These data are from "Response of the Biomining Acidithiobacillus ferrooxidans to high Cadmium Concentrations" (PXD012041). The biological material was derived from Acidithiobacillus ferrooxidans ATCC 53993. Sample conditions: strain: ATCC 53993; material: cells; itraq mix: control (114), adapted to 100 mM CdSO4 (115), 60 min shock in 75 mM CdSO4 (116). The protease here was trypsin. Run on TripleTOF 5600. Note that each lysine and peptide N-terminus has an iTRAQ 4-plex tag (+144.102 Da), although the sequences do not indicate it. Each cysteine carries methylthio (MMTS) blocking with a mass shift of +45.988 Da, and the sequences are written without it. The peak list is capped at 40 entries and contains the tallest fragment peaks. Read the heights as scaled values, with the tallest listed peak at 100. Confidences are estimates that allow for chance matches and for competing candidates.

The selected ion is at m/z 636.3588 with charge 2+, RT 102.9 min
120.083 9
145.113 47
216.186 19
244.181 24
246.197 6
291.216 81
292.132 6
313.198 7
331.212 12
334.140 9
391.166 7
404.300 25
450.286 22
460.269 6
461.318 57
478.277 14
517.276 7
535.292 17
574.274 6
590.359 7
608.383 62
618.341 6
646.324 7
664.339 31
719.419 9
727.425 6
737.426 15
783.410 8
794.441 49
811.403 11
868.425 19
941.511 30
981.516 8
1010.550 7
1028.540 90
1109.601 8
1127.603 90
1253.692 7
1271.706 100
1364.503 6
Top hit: VSFGEFGLK
Chance of being right: 0.99
PTMs: only the fixed ones
Formula: C55[13C]6H94N12[15N]2O15
Precursor mass error: -10.6 ppm
Explained intensity: 68%
Protein: Large ribosomal subunit protein uL16 (rplP, B5ELY6)
Location: 27-35
Protein's organism: Acidithiobacillus ferrooxidans
Observed mass: 1270.703 Da
Matched peaks:
y1	291.22
y2	404.30
y3	461.32
y4	608.38
y5	737.43
y6	794.44
y7	941.51
y8	1028.54
b1	244.18
b2	331.21
b3	478.28
b4	535.29
b5	664.34
b6	811.40
b7	868.43
b8	981.52
y5-H2O	719.42
y8-H2O	1010.55
b2-H2O	313.20
b3-H2O	460.27
b4-H2O	517.28
b5-H2O	646.32
a1	216.19
a3	450.29
a6	783.41
internal-FGE	334.14
imm(F)	120.08